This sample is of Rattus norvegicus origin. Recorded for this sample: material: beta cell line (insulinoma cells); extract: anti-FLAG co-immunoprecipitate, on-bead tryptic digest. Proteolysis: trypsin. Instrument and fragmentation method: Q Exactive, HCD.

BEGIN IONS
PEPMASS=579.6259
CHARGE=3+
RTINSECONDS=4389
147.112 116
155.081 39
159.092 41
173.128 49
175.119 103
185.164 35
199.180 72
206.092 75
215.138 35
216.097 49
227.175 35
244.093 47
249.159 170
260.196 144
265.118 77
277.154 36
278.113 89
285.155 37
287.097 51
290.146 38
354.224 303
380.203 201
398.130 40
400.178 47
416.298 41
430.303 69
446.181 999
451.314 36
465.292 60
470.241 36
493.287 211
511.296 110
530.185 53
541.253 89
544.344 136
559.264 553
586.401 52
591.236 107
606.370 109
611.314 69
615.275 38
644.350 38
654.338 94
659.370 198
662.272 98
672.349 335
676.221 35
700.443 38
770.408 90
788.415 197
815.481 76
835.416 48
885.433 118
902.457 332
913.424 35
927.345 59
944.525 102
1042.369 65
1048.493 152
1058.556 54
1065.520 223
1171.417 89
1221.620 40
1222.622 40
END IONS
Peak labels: 147.11 y1+ +K; 260.20 y2+ +I; 430.30 y4+ +GI; 544.34 y5+ +N; 659.37 y6+ +D; 788.42 y7+ +E; 902.46 y8+ +N; 1065.52 y9+ +Y; 446.18 b4+; 559.26 b5+ +I; 672.35 b6+ +I; 835.42 b7+ +Y; 770.41 y7-H2O+; 885.43 y8-NH3+; 1048.49 y9-NH3+; 541.25 b5-H2O+; 654.34 b6-H2O+; 644.35 a6+; 155.08 int GP; 199.18 int II-CO; 216.10 int NE-CO; 227.18 int II; 244.09 int NE; 249.16 int IY-CO; 277.15 int IY; 278.11 int YN; 285.16 int NGI; 287.10 int DNG
Possible peptides:
* RGPC[Dioxidation]IIYNEDNGIIK | 85%
Modified residues: dioxidation on C4 | Formula: C74H121N21O25S | Precursor mass error: -0.3 ppm | Explained intensity: 63% | Cleavages seen: 10 of 14 | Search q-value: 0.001 | Precursor neutral mass: 1735.856 Da